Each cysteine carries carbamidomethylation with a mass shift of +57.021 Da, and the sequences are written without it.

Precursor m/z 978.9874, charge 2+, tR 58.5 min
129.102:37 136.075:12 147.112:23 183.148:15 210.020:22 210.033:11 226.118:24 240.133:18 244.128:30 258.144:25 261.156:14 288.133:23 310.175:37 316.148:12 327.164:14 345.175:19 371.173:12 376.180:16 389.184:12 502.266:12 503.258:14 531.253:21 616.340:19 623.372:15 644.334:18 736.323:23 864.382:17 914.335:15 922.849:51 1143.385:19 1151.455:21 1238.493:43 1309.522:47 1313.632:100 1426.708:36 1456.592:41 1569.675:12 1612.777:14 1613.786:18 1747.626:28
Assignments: 129.102 is y1-H2O, 136.075 is imm. Y, 147.112 is y1, 226.118 is b2-H2O, 244.128 is b2, 310.175 is y2, 327.164 is b3-H2O, 345.175 is b3, 503.258 is a4, 531.253 is b4, 616.340 is a5, 623.372 is y5, 644.334 is b5, 1313.632 is y11, 1426.708 is y12, 1612.777 is y13, 1613.786 is y13 M+1
Candidates:
* DKTWIGFDDQQSLIYK | 90%
Molecular formula: C90H133N21O28
Calculated monoisotopic mass: 1955.9629 Da
Precursor mass error: -1.4 ppm
Matched intensity: 47%
Precursor neutral mass: 1955.960 Da
Stretches of unproven order: D1-K2, G6-Q11, S12-I14

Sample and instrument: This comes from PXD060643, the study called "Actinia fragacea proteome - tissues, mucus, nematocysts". The material is from Actinia fragacea. Experimental condition: extract: SDT buffer protein extract, trypsin digest. Proteins were proteolysed with trypsin. The mass spectrometer used for acquisition was Q Exactive HF.